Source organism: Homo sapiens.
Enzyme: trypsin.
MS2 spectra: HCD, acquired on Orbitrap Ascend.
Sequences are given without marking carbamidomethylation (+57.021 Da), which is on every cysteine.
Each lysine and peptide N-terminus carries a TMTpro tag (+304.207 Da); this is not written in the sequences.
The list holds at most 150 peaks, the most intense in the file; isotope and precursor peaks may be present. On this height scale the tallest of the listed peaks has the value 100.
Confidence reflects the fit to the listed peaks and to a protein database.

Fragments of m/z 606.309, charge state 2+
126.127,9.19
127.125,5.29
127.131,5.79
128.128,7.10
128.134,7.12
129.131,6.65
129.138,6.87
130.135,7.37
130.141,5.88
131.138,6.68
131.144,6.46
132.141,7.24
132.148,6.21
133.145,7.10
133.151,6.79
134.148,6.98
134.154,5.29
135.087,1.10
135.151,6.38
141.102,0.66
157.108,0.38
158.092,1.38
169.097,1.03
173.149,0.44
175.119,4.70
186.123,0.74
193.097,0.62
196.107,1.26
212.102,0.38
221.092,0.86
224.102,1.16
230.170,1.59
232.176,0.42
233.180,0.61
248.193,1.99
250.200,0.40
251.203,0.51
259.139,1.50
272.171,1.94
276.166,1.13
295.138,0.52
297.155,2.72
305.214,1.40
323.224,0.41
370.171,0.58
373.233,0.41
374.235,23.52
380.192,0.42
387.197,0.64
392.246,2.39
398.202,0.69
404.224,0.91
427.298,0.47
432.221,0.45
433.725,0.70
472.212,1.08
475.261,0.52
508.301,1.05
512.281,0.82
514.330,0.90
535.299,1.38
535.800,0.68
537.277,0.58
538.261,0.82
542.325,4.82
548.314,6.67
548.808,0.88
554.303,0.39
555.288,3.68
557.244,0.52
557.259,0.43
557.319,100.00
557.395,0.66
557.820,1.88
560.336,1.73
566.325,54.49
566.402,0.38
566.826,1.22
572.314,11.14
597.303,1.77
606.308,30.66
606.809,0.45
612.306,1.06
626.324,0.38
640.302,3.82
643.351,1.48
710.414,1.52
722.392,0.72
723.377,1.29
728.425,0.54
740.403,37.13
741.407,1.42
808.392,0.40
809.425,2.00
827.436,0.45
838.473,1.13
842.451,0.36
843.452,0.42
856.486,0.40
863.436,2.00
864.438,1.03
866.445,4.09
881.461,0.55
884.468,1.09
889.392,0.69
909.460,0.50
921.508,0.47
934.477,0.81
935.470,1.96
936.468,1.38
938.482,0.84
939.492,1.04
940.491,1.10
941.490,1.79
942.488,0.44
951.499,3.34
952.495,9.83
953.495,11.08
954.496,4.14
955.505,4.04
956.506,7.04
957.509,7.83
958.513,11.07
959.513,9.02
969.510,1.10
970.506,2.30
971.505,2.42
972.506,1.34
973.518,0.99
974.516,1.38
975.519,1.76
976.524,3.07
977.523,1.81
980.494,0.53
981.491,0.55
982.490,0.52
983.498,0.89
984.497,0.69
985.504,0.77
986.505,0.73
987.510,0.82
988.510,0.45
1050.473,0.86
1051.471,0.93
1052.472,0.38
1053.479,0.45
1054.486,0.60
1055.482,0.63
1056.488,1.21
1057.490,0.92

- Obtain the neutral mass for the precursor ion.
  Taking the proton mass 1.00728 off the m/z and then multiplying by 2 gives 1210.603 Da.

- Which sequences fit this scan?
  1. S(+79.97)PAPAQTR 0.99

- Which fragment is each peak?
  126.127 (tag reporter); 127.125 (tag reporter); 127.131 (tag reporter); 128.128 (tag reporter); 128.134 (tag reporter); 129.131 (tag reporter); 129.138 (tag reporter); 130.135 (tag reporter); 130.141 (tag reporter); 131.138 (tag reporter); 131.144 (tag reporter); 132.141 (tag reporter); 132.148 (tag reporter); 133.145 (tag reporter); 133.151 (tag reporter); 134.148 (tag reporter); 134.154 (tag reporter); 135.151 (tag reporter); 141.102 (internal PA-28); 157.108 (y1-18); 158.092 (y1-17); 169.097 (internal PA); 175.119 (y1); 259.139 (y2-17); 276.166 (y2); 297.155 (internal PAQ); 305.214 (whole tag); 387.197 (y3-17); 398.202 (internal PAQT); 404.224 (y3); 472.212 (b1); 475.261 (y4); 542.325 (b3-98); 554.303 (y5-18); 555.288 (y5-17); 557.319 (p-98^2+); 557.820 (p-98^2+ M+1); 572.314 (y5); 597.303 (p-18^2+); 606.308 (p^2+); 606.809 (p^2+ M+1); 612.306 (a3); 626.324 (y6-17); 640.302 (b3); 643.351 (y6); 710.414 (b5-98); 722.392 (y7-18); 723.377 (y7-17); 740.403 (y7); 741.407 (y7 M+1); 808.392 (b5); 838.473 (b6-98)

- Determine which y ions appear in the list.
  y1, y2, y3, y4, y5, y6 and y7.